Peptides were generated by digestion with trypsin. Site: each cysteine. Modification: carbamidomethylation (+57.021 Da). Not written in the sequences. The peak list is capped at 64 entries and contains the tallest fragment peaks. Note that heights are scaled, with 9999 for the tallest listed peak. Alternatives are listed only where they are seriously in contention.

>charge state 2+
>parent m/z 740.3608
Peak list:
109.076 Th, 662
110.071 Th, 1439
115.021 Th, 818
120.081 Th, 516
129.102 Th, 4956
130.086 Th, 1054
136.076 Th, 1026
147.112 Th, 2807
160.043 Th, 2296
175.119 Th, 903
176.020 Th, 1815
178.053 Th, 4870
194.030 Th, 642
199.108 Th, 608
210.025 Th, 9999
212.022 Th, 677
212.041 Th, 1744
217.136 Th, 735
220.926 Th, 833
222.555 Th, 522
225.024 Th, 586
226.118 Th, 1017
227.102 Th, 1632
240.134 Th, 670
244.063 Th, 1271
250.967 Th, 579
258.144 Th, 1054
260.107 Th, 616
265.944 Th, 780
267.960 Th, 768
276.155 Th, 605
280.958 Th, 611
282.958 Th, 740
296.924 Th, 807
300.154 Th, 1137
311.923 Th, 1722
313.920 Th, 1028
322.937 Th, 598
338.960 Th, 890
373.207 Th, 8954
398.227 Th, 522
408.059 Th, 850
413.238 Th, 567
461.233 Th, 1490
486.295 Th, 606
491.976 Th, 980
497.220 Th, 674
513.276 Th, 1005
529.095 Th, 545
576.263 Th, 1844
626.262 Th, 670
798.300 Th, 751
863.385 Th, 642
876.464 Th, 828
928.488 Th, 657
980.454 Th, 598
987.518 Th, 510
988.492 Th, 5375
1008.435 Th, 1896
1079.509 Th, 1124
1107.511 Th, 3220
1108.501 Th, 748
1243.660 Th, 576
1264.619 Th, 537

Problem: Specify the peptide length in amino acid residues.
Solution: The peptide is 13 residues long.

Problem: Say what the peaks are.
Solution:
| m/z | ion |
|---|---|
| 373.207 | y3 |
| 129.102 | y1-H2O |
| 1107.511 | b10 |
| 147.112 | y1 |
| 1008.435 | b9 |
| 110.071 | imm H |
| 1079.509 | a10 |
| 130.086 | y1-NH3 |
| 258.144 | y2-H2O |
| 798.300 | b7 |
| 217.136 | a2 |
| 497.220 | b4 |
| 626.262 | b5 |
| 276.155 | y2 |
| 980.454 | a9 |

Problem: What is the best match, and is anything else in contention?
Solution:
#1 LMDHEDGPLVPEK (99%)

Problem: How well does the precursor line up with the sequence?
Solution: Error in ppm: -0.3 (calculated m/z 740.3610).